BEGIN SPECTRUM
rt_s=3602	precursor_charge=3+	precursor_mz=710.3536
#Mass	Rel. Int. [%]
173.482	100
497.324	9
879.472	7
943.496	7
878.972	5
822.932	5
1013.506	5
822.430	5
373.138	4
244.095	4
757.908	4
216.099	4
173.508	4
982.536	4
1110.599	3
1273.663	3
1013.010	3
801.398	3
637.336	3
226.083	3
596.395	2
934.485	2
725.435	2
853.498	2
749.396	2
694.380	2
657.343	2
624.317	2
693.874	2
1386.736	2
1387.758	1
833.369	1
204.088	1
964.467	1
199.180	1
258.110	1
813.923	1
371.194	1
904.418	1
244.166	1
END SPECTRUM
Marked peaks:
497.324 → y4
879.472 → y14^2 M+1
943.496 → y15^2
878.972 → y14^2
822.932 → y13^2 M+1
822.430 → y13^2
373.138 → b3
244.095 → b2
757.908 → y12^2
216.099 → a2
982.536 → y8
1110.599 → y9
1273.663 → y10
637.336 → y10^2
226.083 → b2-H2O
596.395 → y5
934.485 → y15-H2O^2
725.435 → y6
853.498 → y7
749.396 → y12-NH3^2
694.380 → y11^2 M+1
693.874 → y11^2
1386.736 → y11
813.923 → y13-NH3^2
371.194 → int LEQ
244.166 → y2
Possible identities:
* NEELEQLYQEQEVPRPK 99%
Elemental formula: C92H145N25O33
Matched intensity: 42%
Cleavages seen: 13 of 16
Measured neutral mass: 2128.039 Da
Residues whose order the peaks leave open: N1-E2, P14-R15, P16-K17

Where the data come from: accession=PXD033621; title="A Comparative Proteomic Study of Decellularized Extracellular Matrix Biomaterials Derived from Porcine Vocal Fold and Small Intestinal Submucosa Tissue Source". The biological source of the sample is Sus scrofa. Recorded for this sample: material: vocal fold; treatment: native (not decellularized). Digestion: trypsin. Data were collected on Orbitrap Fusion.